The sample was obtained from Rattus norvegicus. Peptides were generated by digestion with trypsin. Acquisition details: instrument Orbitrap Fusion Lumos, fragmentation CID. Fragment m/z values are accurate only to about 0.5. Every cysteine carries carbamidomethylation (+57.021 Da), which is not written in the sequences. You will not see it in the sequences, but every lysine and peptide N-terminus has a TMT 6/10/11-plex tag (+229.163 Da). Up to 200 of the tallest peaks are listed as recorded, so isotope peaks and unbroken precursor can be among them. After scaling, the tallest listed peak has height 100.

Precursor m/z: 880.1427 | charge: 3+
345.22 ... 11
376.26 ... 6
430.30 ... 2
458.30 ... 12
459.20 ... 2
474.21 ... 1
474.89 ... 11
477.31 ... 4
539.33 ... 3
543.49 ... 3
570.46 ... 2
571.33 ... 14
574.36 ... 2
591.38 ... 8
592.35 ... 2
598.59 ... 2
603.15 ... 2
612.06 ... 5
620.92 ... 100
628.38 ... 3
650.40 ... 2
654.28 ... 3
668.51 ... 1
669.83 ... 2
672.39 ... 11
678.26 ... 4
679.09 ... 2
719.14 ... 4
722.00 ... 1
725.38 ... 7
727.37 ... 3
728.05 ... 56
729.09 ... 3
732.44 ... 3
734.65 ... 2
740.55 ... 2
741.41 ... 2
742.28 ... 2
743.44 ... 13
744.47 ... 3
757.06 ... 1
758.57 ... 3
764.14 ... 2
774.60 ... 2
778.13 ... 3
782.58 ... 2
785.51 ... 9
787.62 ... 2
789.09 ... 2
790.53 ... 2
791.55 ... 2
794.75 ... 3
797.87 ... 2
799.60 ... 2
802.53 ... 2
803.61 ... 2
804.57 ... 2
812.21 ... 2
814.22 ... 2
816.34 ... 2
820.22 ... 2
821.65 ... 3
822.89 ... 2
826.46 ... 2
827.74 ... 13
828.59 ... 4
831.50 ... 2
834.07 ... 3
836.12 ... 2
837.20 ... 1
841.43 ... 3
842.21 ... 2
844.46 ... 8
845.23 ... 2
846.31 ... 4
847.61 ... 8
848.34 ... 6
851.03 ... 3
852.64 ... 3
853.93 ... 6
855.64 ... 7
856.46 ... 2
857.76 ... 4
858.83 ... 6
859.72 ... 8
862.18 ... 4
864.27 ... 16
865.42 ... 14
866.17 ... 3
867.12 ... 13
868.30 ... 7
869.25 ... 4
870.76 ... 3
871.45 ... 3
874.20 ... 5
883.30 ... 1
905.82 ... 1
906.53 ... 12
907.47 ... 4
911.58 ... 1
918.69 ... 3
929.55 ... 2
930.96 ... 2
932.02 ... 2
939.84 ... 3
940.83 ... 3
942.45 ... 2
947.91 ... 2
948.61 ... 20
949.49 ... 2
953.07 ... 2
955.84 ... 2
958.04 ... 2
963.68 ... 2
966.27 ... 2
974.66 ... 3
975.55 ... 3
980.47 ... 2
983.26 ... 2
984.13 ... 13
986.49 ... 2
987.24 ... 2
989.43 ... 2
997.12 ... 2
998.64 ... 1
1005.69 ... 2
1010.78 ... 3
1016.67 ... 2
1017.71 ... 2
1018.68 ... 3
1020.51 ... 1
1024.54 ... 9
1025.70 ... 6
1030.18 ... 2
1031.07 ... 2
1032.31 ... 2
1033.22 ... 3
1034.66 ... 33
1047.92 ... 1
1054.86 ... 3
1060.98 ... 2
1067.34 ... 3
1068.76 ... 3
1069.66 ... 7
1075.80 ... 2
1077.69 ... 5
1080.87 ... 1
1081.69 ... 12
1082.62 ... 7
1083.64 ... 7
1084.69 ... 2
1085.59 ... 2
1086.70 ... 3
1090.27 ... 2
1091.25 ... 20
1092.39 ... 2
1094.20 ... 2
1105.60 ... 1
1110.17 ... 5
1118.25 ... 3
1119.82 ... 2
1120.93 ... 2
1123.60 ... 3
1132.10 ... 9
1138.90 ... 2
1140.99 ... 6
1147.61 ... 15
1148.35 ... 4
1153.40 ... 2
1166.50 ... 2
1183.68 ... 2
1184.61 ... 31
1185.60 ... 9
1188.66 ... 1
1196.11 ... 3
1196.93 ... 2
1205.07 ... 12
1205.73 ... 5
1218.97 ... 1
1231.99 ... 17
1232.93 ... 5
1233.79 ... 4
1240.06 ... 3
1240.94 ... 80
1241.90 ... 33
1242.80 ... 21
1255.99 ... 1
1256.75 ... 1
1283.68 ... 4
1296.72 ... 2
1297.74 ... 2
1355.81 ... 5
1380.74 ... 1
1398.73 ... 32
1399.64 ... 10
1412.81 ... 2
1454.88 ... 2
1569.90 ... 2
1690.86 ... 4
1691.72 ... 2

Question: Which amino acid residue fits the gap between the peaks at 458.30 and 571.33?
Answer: With a residue mass of 113.08, leucine or isoleucine (L/I) matches the gap of 113.03.

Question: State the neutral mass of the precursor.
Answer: Taking the proton mass 1.00728 off the m/z and then multiplying by 3 gives 2637.406 Da.

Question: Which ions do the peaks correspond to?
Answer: y1 (376.26) | y2 (477.31) | y3 (591.38) | y4 (948.61) | y4^2 (474.89) | y5 (1077.69) | y6 (1240.94) | y6^2 (620.92) | y7 (1355.81) | y8 (1454.88) | y8^2 (728.05) | y9^2 (785.51) | y10^2 (867.12) | y12^2 (984.13) | y13^2 (1034.66) | y14^2 (1091.25) | y15^2 (1147.61) | b1 (345.22) | b2 (458.30) | b3 (571.33) | b4 (672.39) | b5 (743.44) | b6 (906.53) | b7 (1069.66) | b8 (1184.61) | b9 (1283.68) | b10 (1398.73) | b12 (1690.86) | b13^2 (1024.54) | b14^2 (1081.69) | b15^2 (1132.10) | y3-NH3 (574.36) | a2 (430.30) | b2 iso1 (459.20) | y3 iso1 (592.35) | b5 iso1 (744.47) | b6 iso1 (907.47) | y4 iso1 (949.49) | b8 iso1 (1185.60) | y6 iso1 (1241.90) | b10 iso1 (1399.64) | b12 iso1 (1691.72)

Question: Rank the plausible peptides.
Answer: {"DLLTAYYDVDYEKNTK": "99%"}

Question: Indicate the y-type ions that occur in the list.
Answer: y1, y2, y3, y4, y5, y6, y7, y8, y9, y10, y12, y13, y14 and y15.